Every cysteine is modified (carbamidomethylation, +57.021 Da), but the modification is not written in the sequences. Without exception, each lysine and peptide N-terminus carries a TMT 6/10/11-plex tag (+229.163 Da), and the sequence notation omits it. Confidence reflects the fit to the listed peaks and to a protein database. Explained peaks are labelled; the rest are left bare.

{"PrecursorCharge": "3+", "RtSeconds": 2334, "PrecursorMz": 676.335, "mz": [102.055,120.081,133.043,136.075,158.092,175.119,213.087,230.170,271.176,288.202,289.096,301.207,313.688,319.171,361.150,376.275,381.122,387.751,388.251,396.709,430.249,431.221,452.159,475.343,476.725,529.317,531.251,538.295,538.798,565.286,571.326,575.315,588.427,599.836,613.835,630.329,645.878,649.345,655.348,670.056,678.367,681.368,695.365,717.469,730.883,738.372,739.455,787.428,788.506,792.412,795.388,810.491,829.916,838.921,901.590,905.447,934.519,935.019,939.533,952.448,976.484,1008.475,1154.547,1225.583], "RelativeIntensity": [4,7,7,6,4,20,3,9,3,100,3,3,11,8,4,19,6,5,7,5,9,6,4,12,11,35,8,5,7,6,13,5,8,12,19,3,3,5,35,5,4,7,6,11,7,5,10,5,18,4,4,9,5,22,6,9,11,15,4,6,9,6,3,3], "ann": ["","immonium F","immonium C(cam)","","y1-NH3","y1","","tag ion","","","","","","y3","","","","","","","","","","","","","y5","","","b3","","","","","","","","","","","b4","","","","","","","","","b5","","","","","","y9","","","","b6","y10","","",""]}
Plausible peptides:
1. STM(ox)LNCVAGGFLPDSGR	good
Chemical formula: C82[13C]4H140N23[15N]O28S2 | Share of listed intensity explained: 16% | Organism: Oceanidesulfovibrio marinus | Observed mass: 2025.983 Da | Order not fixed by the main ion series: S1-M3, G9-L12, P13-D14, S15-G16

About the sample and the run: The biological source of the sample is Oceanidesulfovibrio marinus. Sample details: run type: fraction series; strain: CS1; material: cells. The enzyme used for digestion was trypsin. Fragmentation: HCD; instrument: Q Exactive Plus.